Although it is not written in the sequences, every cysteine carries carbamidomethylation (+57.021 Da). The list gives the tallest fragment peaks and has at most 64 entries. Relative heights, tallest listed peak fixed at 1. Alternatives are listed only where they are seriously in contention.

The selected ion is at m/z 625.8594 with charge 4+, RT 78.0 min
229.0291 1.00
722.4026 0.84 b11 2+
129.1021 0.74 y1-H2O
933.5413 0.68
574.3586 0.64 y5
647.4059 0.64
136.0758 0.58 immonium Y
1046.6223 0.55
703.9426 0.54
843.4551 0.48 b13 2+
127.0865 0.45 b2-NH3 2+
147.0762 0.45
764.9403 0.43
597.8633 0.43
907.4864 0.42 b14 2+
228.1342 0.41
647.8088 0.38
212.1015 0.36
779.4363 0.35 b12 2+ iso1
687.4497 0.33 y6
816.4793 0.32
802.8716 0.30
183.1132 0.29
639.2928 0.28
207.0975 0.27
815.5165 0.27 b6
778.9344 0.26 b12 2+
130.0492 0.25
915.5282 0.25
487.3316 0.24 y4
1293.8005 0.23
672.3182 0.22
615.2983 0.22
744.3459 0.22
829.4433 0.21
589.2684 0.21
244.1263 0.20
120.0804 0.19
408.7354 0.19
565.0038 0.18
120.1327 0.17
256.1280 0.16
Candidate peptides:
1. RIIYIREQWANLEQLSAIRK	90%
PTMs: none; Molecular formula: C113H186N34O30; Calculated mass: 2499.4074 Da; Bond coverage: 7 of 19; Protein: Spectrin beta chain, non-erythrocytic 1 (SPTBN1, Q01082); Location: 718-737; Organism: Homo sapiens; Observed mass: 2499.408 Da; Specificity: one end was not made by the enzyme; Order taken from the database: R1-R6, E7-N11, A17-K20

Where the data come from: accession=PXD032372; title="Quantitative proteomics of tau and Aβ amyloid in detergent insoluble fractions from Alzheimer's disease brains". Sample source (organism): Homo sapiens. Experimental condition: material: frontal cortex; clinical group: Alzheimer's disease. The protease used was Lys-N. Setup: Orbitrap Eclipse, HCD.